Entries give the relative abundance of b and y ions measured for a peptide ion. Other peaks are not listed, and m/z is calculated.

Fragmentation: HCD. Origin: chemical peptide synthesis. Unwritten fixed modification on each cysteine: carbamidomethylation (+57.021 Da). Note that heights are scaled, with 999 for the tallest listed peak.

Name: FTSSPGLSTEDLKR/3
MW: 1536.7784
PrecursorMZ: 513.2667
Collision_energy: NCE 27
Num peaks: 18
175.119 30 y1+
249.123 170 b2+
381.211 20 y6++
416.298 20 y3+
424.727 30 y7++
481.269 20 y8++
509.780 30 y9++
531.325 30 y4+
558.306 999 y10++
601.822 170 y11++
645.338 529 y12++
660.367 30 y5+
695.862 210 y13++
761.415 50 y6+
848.447 120 y7+
961.531 20 y8+
1018.553 30 y9+
1115.605 40 y10+

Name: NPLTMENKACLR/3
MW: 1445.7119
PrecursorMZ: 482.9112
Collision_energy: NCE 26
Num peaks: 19
175.119 30 y1+
212.103 60 b2+
260.139 10 y4++
288.203 30 y2+
324.187 30 y5++
325.187 80 b3+
381.208 170 y6++
426.235 30 b4+
445.729 300 y7++
448.234 150 y3+
511.250 380 y8++
519.271 280 y4+
561.773 999 y9++
618.315 420 y10++
647.366 40 y5+
666.842 150 y11++
761.409 50 y6+
890.451 70 y7+
1021.492 20 y8+

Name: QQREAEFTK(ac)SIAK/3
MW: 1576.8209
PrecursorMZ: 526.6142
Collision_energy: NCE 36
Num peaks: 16
147.113 500 y1+
218.150 549 y2+
331.234 190 y3+
345.213 80 y6++
371.678 50 b6++
418.266 509 y4+
542.268 50 b4+
588.372 729 y5+
613.305 140 b5+
661.359 70 y11++
689.419 999 y6+
742.348 559 b6+
836.488 420 y7+
889.416 70 b7+
965.530 60 y8+
990.464 160 b8+

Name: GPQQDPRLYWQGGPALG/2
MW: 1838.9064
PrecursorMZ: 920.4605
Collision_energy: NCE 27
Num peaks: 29
155.081 110 b2+
189.123 80 y2+
283.140 350 b3+
357.213 480 y4+
411.199 180 b4+
414.235 130 y5+
471.256 130 y6+
526.226 569 b5+
599.315 130 y7+
685.336 100 b11++
713.847 90 b12++
742.357 300 b13++
779.379 60 b7+
785.394 70 y8+
790.884 190 b14++
826.402 999 b15++
882.944 559 b16++
891.950 30 y16++
892.464 120 b8+
948.457 20 y9+
1055.527 290 b9+
1241.606 350 b10+
1314.695 839 y12+
1369.665 549 b11+
1426.686 230 b12+
1429.722 110 y13+
1483.708 440 b13+
1557.781 60 y14+
1651.798 20 b15+

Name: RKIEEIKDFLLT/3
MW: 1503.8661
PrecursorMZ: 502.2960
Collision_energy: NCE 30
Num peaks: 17
120.066 480 y1+
233.150 120 y2+
285.203 10 b2+
328.690 20 b5++
385.232 20 b6++
398.287 30 b3+
449.279 70 b7++
506.793 110 b8++
527.330 40 b4+
580.327 250 b9++
636.869 999 b10++
656.373 70 b5+
693.411 250 b11++
769.457 150 b6+
897.552 80 b7+
1012.579 50 b8+
1159.647 10 b9+

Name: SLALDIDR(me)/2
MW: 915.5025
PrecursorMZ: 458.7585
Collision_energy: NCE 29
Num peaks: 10
189.135 110 y1+
201.123 420 b2+
272.160 180 b3+
304.162 30 y2+
323.182 10 y5++
385.245 10 b4+
417.246 180 y3+
532.273 420 y4+
645.357 390 y5+
716.394 999 y6+

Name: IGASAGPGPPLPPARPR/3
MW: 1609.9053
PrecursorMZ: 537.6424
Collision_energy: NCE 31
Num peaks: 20
171.113 270 b2+
175.119 30 y1+
242.150 90 b3+
272.172 30 y2+
329.182 40 b4+
347.211 80 y6++
400.219 30 b5+
452.280 40 y8++
457.241 20 b6+
500.806 200 y9++
529.317 110 y10++
577.843 719 y11++
596.363 30 y5+
606.354 959 y12++
611.315 20 b8+
641.873 450 y13++
685.389 480 y14++
693.415 100 y6+
720.907 270 y15++
749.418 999 y16++

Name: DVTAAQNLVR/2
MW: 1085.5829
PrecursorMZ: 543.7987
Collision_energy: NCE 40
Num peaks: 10
175.119 358 y1+
215.103 434 b2+
274.187 113 y2+
316.150 113 b3+
387.271 113 y3+
501.314 283 y4+
629.373 415 y5+
700.410 999 y6+
771.447 659 y7+
872.495 886 y8+

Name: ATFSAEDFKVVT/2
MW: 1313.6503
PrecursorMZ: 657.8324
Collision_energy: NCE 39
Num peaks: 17
120.066 589 y1+
173.092 999 b2+
219.134 390 y2+
318.202 10 y3+
320.160 70 b3+
407.193 180 b4+
446.297 260 y4+
478.230 70 b5+
593.366 70 y5+
708.393 40 y6+
722.299 130 b7+
837.435 20 y7+
869.368 30 b8+
908.472 30 y8+
995.504 40 y9+
997.463 20 b9+
1096.531 130 b10+

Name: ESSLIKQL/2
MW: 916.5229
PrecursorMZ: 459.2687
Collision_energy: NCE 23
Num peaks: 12
132.102 619 y1+
217.082 290 b2+
260.160 200 y2+
307.715 80 y5++
388.255 999 y3+
417.198 60 b4+
501.340 649 y4+
530.282 50 b5+
614.424 190 y5+
701.456 569 y6+
786.436 250 b7+
788.488 80 y7+